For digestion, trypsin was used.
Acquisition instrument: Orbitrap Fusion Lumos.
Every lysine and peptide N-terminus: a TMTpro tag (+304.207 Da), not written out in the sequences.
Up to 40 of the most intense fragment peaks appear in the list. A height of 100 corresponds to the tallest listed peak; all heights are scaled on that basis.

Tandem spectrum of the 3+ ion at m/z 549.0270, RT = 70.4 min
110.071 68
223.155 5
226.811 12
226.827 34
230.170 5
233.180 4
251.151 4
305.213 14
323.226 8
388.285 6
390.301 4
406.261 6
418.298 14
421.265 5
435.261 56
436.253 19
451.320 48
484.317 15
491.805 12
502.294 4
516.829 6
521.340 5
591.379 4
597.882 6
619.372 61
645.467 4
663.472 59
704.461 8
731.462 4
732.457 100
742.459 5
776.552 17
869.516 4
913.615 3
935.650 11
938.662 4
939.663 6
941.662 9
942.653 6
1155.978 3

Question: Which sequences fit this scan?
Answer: TAAALHILVK - 0.99

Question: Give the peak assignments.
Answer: 451.320 = y1 +K, 663.472 = y3 +LV, 776.552 = y4 +I, 913.615 = y5 +H, 406.261 = b1 +T, 619.372 = b4 +AAA, 732.457 = b5 +L, 869.516 = b6 +H, 435.261 = b6++, 491.805 = b7++ +I, 597.882 = b9++ +LV, 591.379 = a4, 704.461 = a5, 223.155 = int. LH-CO, 251.151 = int. LH, 110.071 = imm(H), 305.213 = intact tag

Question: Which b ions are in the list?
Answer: b1, b4, b5, b6, b7 and b9.

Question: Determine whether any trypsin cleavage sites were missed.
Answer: None.

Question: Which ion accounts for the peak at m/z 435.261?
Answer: The peak at m/z 435.261 is b6++: the first 6 residues (TAAALH), charge 2+.

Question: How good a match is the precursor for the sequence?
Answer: The error is +0.5 ppm, given a calculated m/z of 549.0267.